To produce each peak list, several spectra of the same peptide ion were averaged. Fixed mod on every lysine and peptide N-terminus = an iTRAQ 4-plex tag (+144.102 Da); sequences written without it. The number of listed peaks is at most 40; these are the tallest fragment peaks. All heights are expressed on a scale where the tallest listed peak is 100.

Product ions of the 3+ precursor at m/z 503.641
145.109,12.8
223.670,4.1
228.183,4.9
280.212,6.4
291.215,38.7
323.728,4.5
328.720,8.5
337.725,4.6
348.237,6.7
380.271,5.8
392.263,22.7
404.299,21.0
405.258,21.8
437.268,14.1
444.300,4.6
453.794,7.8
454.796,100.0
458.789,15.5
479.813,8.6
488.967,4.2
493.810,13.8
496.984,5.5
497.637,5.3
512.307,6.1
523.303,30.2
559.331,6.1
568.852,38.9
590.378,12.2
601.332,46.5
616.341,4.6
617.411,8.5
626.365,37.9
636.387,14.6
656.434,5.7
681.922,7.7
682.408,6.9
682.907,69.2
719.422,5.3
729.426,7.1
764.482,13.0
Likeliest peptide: IDLDKIMTK (confidence 99%)
PTMs: only the fixed ones
Chemical formula: C59[13C]9H121N14[15N]3O18S
Calculated monoisotopic mass: 1507.9009 Da
Order not shown by the fragments: none
Ion assignments:
145.109,12.8 <intact tag>
223.670,4.1 <unassigned>
228.183,4.9 <unassigned>
280.212,6.4 <unassigned>
291.215,38.7 <y1+>
323.728,4.5 <unassigned>
328.720,8.5 <unassigned>
337.725,4.6 <unassigned>
348.237,6.7 <unassigned>
380.271,5.8 <unassigned>
392.263,22.7 <y2+>
404.299,21.0 <unassigned>
405.258,21.8 <unassigned>
437.268,14.1 <b5++>
444.300,4.6 <unassigned>
453.794,7.8 <unassigned>
454.796,100.0 <y5++>
458.789,15.5 <unassigned>
479.813,8.6 <unassigned>
488.967,4.2 <unassigned>
493.810,13.8 <b6++>
496.984,5.5 <unassigned>
497.637,5.3 <prec-H2O+++>
512.307,6.1 <y6++>
523.303,30.2 <y3+>
559.331,6.1 <b7++>
568.852,38.9 <y7++>
590.378,12.2 <unassigned>
601.332,46.5 <b4+>
616.341,4.6 <int DLDK>
617.411,8.5 <unassigned>
626.365,37.9 <y8++>
636.387,14.6 <y4+>
656.434,5.7 <unassigned>
681.922,7.7 <unassigned>
682.408,6.9 <unassigned>
682.907,69.2 <unassigned>
719.422,5.3 <unassigned>
729.426,7.1 <unassigned>
764.482,13.0 <unassigned>

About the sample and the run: Species sampled: Plasmodium falciparum. Fragment ions were generated by HCD.